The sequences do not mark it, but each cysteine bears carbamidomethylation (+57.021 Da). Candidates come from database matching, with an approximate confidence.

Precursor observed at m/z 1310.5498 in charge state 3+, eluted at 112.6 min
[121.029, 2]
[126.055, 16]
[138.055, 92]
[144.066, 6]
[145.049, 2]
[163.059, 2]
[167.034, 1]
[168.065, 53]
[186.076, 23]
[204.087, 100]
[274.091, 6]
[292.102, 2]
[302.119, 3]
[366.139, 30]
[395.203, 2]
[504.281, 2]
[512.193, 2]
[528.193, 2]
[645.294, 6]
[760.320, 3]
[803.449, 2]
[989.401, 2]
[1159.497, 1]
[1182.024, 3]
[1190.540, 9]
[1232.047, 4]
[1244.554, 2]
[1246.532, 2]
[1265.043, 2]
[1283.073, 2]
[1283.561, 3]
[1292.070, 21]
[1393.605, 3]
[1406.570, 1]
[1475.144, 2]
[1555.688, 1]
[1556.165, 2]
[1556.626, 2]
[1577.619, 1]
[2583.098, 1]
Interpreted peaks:
395.203  y3 +GYR
645.294  y5 +SY
760.320  y6 +D
989.401  y8 +ND
1159.497  y10 +GL
1246.532  y11 +S
1406.570  y12 +C
1577.619  y14 +GN
504.281  b4
803.449  b6 +WL
138.055  HexNAc fragment oxonium
144.066  HexNAc fragment oxonium
168.065  HexNAc-2H2O oxonium
186.076  HexNAc-H2O oxonium
204.087  HexNAc oxonium
366.139  HexHexNAc oxonium
512.193  HexHexNAcFuc oxonium
528.193  Hex2HexNAc oxonium
1190.540  Y0++
1292.070  Y1++
1393.605  Y2++
1555.688  Y4++
2583.098  Y1
Putative IDs:
1. FKLDWLGNCSGLNDDSYGYR carrying about 1550 Da of N-glycan of unsettled composition: 0.90
Neutral mass: 3928.628 Da

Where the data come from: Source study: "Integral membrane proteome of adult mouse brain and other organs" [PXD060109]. This sample is of Mus musculus origin. Conditions of this sample: genotype: wild type; material: forebrain; extract: integral membrane fraction (carbonate-extracted); time: adult. The digestion used trypsin.